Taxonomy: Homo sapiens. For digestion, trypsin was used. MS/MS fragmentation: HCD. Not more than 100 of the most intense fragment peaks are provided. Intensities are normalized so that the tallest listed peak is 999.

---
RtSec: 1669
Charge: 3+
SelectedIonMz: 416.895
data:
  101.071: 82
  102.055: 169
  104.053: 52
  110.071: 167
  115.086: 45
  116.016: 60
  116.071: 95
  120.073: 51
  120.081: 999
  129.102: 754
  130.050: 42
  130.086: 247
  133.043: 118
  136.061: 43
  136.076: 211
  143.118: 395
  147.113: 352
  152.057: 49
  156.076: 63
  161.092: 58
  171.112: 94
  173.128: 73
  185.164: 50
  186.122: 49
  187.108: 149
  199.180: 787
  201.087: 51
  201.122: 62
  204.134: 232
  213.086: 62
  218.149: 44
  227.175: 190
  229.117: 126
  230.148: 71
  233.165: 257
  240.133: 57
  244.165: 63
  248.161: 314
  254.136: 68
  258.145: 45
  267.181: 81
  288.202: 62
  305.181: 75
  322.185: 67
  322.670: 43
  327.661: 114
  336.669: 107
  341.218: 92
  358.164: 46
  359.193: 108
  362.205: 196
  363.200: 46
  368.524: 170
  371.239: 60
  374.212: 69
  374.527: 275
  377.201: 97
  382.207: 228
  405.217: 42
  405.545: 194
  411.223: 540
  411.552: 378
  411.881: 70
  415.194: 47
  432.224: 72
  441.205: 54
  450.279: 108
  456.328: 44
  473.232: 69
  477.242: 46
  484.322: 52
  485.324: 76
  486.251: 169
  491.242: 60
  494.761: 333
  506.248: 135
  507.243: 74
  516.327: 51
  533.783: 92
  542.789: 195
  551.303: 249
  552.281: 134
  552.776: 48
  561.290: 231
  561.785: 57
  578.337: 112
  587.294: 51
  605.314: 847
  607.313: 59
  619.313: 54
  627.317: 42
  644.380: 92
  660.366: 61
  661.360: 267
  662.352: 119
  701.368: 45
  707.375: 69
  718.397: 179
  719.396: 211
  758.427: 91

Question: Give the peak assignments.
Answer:
- 147.113: y1 +K
- 204.134: y2 +G
- 305.181: y3 +T
- 362.205: y4 +G
- 491.242: y5 +E
- 494.761: y9(2+)
- 551.303: y10(2+) +I
- 516.327: b4
- 644.380: b5 +Q
- 758.427: b6 +N
- 129.102: y1-H2O
- 130.086: y1-NH3
- 186.122: y2-H2O
- 187.108: y2-NH3
- 473.232: y5-H2O
- 486.251: y9-NH3(2+)
- 233.165: a2
- 101.071: Imm-Q
- 102.055: Imm-E
- 120.081: Imm-F

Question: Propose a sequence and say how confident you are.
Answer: FIRVQNEGTGK
How sure: 99%
Alternatives: -

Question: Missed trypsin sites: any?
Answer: 1 in total, after R3.

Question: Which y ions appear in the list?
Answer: y1, y2, y3, y4, y5, y9 and y10.